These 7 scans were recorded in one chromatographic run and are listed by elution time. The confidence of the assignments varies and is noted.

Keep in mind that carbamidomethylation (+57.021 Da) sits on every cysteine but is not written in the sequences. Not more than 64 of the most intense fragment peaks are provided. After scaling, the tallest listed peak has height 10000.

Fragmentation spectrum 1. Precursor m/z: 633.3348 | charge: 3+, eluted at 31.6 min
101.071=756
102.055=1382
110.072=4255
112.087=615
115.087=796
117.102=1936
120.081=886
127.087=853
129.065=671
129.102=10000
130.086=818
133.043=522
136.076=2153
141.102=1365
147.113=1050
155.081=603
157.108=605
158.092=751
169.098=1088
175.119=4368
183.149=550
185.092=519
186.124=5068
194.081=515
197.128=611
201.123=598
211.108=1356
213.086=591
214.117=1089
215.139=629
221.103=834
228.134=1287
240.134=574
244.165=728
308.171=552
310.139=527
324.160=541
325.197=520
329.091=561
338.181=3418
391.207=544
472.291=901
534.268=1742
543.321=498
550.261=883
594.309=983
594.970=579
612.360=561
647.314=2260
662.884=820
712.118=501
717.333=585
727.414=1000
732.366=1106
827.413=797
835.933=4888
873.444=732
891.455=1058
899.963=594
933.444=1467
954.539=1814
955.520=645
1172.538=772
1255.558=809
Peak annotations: 101.071 [Imm-Q], 102.055 [Imm-E], 112.087 [Imm-R-NH3], 133.043 [Imm-C(cam)], 157.108 [y1-H2O], 158.092 [y1-NH3], 175.119 [y1], 211.108 [b2-NH3], 228.134 [b2], 472.291 [y4], 543.321 [y5], 612.360 [y11++], 662.884 [y12++], 727.414 [y13++], 827.413 [y15-NH3++], 835.933 [y15++], 891.455 [y16-NH3++], 899.963 [y16++], 954.539 [y9]
Assignment: VQGCETLRPGEKAPLSR 0.99
Theoretical neutral mass: 1896.9840 Da | Mass error: -0.7 ppm | Cleavages seen: 9 of 16 | From protein: Semaphorin-4A (SEMA4A, Q9H3S1) | Precursor neutral mass: 1896.983 Da

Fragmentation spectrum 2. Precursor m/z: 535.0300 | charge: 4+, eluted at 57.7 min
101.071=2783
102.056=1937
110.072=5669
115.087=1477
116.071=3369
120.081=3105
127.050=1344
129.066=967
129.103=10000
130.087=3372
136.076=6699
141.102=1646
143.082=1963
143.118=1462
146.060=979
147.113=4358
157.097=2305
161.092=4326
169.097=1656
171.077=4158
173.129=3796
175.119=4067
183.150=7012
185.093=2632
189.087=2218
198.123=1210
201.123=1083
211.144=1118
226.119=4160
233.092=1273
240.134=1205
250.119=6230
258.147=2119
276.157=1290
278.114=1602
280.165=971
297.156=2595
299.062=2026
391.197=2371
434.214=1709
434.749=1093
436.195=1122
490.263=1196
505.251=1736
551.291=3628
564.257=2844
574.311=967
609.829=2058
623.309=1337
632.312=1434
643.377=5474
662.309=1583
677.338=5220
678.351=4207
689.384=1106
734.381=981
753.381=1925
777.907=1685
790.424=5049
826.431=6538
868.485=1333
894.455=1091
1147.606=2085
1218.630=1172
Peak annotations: 101.071 [Imm-Q], 102.056 [Imm-E], 110.072 [Imm-H], 129.103 [y1-H2O], 130.087 [y1-NH3], 136.076 [Imm-Y], 147.113 [y1], 161.092 [a2], 171.077 [b2-H2O], 189.087 [b2], 258.147 [y2-H2O], 276.157 [y2], 297.156 [internal-PAQ], 434.214 [internal-PAQH], 505.251 [internal-PAQHA], 551.291 [y15+++], 574.311 [y10++], 609.829 [y11++], 678.351 [y12++], 777.907 [y14++], 826.431 [y15++], 894.455 [y8], 1147.606 [y10]
Assignment: TSSPIPAQHAPRPYASSLEK 0.90
Theoretical neutral mass: 2136.0964 Da | Mass error: -2.6 ppm | Cleavages seen: 9 of 19 | From protein: E3 ubiquitin-protein ligase RNF31 (RNF31, Q96EP0) | Precursor neutral mass: 2136.091 Da

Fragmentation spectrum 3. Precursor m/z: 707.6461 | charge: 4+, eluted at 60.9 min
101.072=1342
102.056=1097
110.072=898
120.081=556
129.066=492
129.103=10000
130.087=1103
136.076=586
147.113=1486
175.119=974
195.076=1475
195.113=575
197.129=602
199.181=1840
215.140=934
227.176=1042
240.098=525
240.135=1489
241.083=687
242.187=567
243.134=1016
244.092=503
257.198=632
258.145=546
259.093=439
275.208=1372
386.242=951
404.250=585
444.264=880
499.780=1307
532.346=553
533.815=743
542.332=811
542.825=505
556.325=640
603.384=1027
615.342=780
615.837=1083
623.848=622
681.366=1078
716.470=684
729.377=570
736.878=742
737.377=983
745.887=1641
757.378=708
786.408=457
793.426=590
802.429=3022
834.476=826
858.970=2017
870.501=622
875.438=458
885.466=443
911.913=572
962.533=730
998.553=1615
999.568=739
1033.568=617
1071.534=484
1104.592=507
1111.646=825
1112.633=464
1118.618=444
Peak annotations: 101.072 [Imm-Q], 102.056 [Imm-E], 129.103 [y1-H2O], 130.087 [y1-NH3], 147.113 [y1], 242.187 [b2], 257.198 [y2-H2O], 275.208 [y2], 386.242 [y3-H2O], 404.250 [y3], 499.780 [b8++], 532.346 [y4], 556.325 [b9++], 603.384 [y5], 615.342 [y10-NH3++], 623.848 [y10++], 681.366 [y11++], 716.470 [y6], 736.878 [y12-H2O++], 737.377 [y12-NH3++], 745.887 [y12++], 793.426 [y13-H2O++], 802.429 [y13++], 858.970 [y14++], 870.501 [b7], 998.553 [b8], 1104.592 [b18-NH3++], 1111.646 [b9]
Assignment: LKKLEEEQIILEDQNCKLAKEKK 0.99
Theoretical neutral mass: 2826.5525 Da | Mass error: +1.0 ppm | Cleavages seen: 14 of 22 | From protein: Myosin-9 (MYH9, P35579) | Precursor neutral mass: 2826.555 Da

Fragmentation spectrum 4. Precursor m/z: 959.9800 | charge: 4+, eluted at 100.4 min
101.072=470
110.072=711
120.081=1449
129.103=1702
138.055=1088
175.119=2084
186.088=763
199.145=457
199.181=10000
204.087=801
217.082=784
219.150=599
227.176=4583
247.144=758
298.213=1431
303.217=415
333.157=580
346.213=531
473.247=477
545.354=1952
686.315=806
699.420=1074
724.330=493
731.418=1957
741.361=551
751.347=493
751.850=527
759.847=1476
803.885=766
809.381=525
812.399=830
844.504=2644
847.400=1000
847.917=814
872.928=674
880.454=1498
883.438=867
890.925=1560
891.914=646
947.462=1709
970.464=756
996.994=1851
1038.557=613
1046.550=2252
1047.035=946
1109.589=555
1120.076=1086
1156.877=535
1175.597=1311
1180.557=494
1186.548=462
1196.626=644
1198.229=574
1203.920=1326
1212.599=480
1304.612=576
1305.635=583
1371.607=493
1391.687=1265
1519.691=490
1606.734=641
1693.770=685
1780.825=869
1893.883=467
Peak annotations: 101.072 [Imm-Q], 120.081 [Imm-F], 175.119 [y1], 186.088 [internal-GQ], 199.145 [internal-VV], 199.181 [a2], 217.082 [internal-SE], 219.150 [internal-FV-CO], 227.176 [b2], 247.144 [internal-FV], 298.213 [b3], 303.217 [y2], 333.157 [internal-GQF], 346.213 [internal-FVV], 545.354 [y5], 699.420 [b7], 731.418 [y7], 751.850 [y14-NH3++], 803.885 [y15++], 844.504 [y8], 847.400 [y16++], 872.928 [b17++], 890.925 [y17++], 947.462 [y18++], 996.994 [y19++], 1038.557 [b10], 1046.550 [y10], 1109.589 [b11], 1120.076 [y21++], 1175.597 [y11], 1196.626 [b12], 1203.920 [y35+++], 1212.599 [y23++], 1391.687 [y13], 1693.770 [y16], 1780.825 [y17], 1893.883 [y18]
Assignment: LIAASSRPNQASSEGQFVVLSSSQSEESDLGEGGKKR selected as M+1 0.90
Theoretical neutral mass: 3834.8984 Da | Cleavages seen: 22 of 36 | From protein: DCC-interacting protein 13-alpha (APPL1, Q9UKG1) | Precursor neutral mass: 3835.891 Da (M+1 peak)

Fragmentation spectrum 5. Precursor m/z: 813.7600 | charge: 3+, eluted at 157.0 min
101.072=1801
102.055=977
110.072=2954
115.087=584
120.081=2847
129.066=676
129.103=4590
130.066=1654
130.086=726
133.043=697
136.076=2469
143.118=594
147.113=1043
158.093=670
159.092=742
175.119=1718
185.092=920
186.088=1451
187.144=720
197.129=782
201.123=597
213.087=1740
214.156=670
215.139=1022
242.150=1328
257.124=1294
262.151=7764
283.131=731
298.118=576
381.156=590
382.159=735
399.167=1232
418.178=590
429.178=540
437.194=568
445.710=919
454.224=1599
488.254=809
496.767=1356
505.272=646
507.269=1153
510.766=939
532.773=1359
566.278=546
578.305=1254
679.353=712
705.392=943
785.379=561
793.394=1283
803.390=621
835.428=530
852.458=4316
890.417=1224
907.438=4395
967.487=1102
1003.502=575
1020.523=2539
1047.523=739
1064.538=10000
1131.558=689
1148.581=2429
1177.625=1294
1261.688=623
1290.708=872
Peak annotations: 101.072 [Imm-Q], 110.072 [Imm-H], 120.081 [Imm-F], 158.093 [a2], 175.119 [y1], 185.092 [internal-PD-CO], 186.088 [b2], 201.123 [internal-SL], 213.087 [internal-PD], 214.156 [internal-LQ-CO], 242.150 [internal-LQ], 257.124 [b3], 262.151 [y2], 445.710 [b9-NH3++], 454.224 [b9++], 505.272 [y4], 507.269 [b5], 510.766 [b10++], 532.773 [y9++], 566.278 [b11-NH3++], 578.305 [b6], 679.353 [b7], 705.392 [y6], 793.394 [b8], 835.428 [y7-NH3], 852.458 [y7], 890.417 [b9-NH3], 907.438 [b9], 967.487 [y8], 1003.502 [b10-NH3], 1020.523 [b10], 1064.538 [y9], 1131.558 [b11-NH3], 1148.581 [b11], 1177.625 [y10], 1290.708 [y11]
Assignment: ANALHATNNLQIIPDFSLKDSR selected as M+1 0.90
Theoretical neutral mass: 2437.2714 Da | Cleavages seen: 17 of 21 | From protein: Rabankyrin-5 (ANKFY1, Q9P2R3) | Precursor neutral mass: 2438.258 Da (M+1 peak)

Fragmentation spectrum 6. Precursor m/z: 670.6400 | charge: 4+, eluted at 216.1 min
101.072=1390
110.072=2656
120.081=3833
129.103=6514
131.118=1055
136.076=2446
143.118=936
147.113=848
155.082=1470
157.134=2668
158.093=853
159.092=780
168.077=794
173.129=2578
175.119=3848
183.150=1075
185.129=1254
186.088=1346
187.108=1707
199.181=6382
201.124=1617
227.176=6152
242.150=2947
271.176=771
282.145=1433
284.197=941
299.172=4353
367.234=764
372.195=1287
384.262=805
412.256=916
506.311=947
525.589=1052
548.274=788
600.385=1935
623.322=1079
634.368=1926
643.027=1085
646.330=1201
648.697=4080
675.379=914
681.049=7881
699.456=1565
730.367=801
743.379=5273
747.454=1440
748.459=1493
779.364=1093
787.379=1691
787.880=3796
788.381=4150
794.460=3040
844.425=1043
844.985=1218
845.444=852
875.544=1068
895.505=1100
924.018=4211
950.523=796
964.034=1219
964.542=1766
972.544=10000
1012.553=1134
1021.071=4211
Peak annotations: 101.072 [Imm-Q], 110.072 [Imm-H], 155.082 [internal-PG], 157.134 [internal-AL-CO], 158.093 [y1-NH3], 175.119 [y1], 185.129 [internal-AL], 186.088 [internal-QG], 199.181 [a2], 227.176 [b2], 242.150 [internal-LQ], 271.176 [y2-NH3], 299.172 [internal-LQG], 384.262 [y3-NH3], 412.256 [internal-LLQG], 600.385 [y5], 648.697 [y17+++], 681.049 [y18+++], 699.456 [y6], 794.460 [y13++], 844.985 [y14++], 895.505 [y15++], 924.018 [y16++], 964.034 [y17-NH3++], 964.542 [y17-NH3++ isotope], 972.544 [y17++], 1012.553 [y18-NH3++], 1021.071 [y18++]
Assignment: LLLQGLPPGTTPQRLEQHVQALLR selected as M+1 0.60; LLLQ(+0.98)GLPPGTTPQRLEQHVQALLR 0.30
A deamidated peptide is hard to tell from a heavier isotope of the unmodified one.
From protein: Protein mono-ADP-ribosyltransferase PARP10 (PARP10, Q53GL7) | Precursor neutral mass: 2678.531 Da (M+1 peak)

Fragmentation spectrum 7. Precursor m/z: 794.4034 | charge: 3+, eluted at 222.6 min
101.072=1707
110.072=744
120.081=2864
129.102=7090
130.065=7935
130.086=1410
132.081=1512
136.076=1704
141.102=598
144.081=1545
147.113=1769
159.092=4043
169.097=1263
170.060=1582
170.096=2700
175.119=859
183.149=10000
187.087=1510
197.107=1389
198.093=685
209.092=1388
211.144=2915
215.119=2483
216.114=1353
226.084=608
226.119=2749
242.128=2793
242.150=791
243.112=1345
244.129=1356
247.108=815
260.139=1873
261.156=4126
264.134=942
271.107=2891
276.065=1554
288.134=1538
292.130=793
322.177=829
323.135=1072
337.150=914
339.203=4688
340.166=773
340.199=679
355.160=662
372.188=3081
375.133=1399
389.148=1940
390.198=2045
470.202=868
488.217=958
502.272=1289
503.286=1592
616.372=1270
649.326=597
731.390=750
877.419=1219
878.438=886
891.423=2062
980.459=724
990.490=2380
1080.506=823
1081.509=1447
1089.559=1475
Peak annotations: 101.072 [Imm-Q], 120.081 [Imm-F], 129.102 [y1-H2O], 130.086 [y1-NH3], 136.076 [Imm-Y], 147.113 [y1], 159.092 [Imm-W], 187.087 [y3-NH3++], 244.129 [y2-NH3], 260.139 [a2], 261.156 [y2], 288.134 [b2], 339.203 [internal-PIQ], 372.188 [y3-H2O], 375.133 [internal-VCD], 389.148 [internal-CDL], 390.198 [y3], 488.217 [internal-VCDL], 503.286 [y4], 616.372 [y5], 731.390 [y6], 878.438 [y14++], 891.423 [y7], 990.490 [y8], 1089.559 [y9]
Assignment: WTPIQYFNNKVVCDLIENK 0.99
Theoretical neutral mass: 2380.1886 Da | Mass error: -0.1 ppm | Cleavages seen: 11 of 18 | From protein: Unconventional myosin-If (MYO1F, O00160) | Precursor neutral mass: 2380.188 Da

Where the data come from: Source organism: Homo sapiens. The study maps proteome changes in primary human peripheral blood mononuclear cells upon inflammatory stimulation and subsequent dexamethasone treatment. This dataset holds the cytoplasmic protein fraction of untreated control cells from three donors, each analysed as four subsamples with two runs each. Sample details: material: peripheral blood mononuclear cells; treatment: untreated control; extract: cytoplasmic proteins; method: LC-MS/MS, Q Exactive. Enzyme: trypsin. Note that fragmentation was by HCD.